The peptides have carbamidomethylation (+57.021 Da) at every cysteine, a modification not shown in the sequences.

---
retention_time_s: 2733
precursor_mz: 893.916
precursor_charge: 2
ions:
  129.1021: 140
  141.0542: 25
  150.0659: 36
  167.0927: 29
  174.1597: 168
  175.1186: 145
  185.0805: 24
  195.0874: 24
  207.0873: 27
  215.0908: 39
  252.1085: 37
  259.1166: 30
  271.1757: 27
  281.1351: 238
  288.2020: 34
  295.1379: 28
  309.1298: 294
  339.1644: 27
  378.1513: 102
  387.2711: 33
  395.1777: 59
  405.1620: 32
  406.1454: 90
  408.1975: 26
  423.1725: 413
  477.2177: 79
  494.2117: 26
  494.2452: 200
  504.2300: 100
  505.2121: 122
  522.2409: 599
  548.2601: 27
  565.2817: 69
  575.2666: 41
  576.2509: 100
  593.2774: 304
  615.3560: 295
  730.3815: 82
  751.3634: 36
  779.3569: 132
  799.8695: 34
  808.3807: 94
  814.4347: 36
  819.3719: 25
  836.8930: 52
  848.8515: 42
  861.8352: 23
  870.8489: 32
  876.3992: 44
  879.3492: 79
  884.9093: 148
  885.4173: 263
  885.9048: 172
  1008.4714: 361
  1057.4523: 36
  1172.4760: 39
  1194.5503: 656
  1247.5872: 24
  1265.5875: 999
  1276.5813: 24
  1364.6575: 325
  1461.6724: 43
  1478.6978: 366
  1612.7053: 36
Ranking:
1. GGGHNVAWDYDNNVIR	99%
Elemental formula: C77H111N25O25 | Theoretical neutral mass: 1785.8183 Da | Intensity explained: 85% | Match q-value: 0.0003
Annotated peaks:
1265.5875,y10
1194.5503,y9
522.2409,b6
423.1725,b5
1478.6978,y12
1008.4714,y8
1364.6575,y11
593.2774,b7
615.3560,y5
309.1298,b4
885.4173,parent-H2O^2 M+1
281.1351,a4
494.2452,a6
884.9093,parent-H2O^2
175.1186,y1
779.3569,b8
505.2121,b6-NH3
504.2300,b6-H2O
576.2509,b7-NH3
808.3807,y13^2
406.1454,b5-NH3
730.3815,y6
565.2817,a7
395.1777,a5
836.8930,y14^2
1461.6724,y12-NH3
575.2666,b7-H2O
1172.4760,b11
252.1085,int. HN
1057.4523,b10
751.3634,a8
1612.7053,b15
799.8695,y13-NH3^2
288.2020,y2
387.2711,y3
405.1620,b5-H2O
167.0927,int. GH-CO
271.1757,y2-NH3
408.1975,int. GHNV
195.0874,int. GH
1247.5872,y10-H2O

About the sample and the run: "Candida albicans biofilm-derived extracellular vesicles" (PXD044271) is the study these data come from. Sample organism: Candida albicans. Recorded for this sample: strain: SC5314; material: biofilm-derived extracellular vesicles; medium: RPMI 1640 with HEPES; time: 48 h biofilm growth. The proteins were cleaved with trypsin. For these measurements the instrument was Q Exactive HF.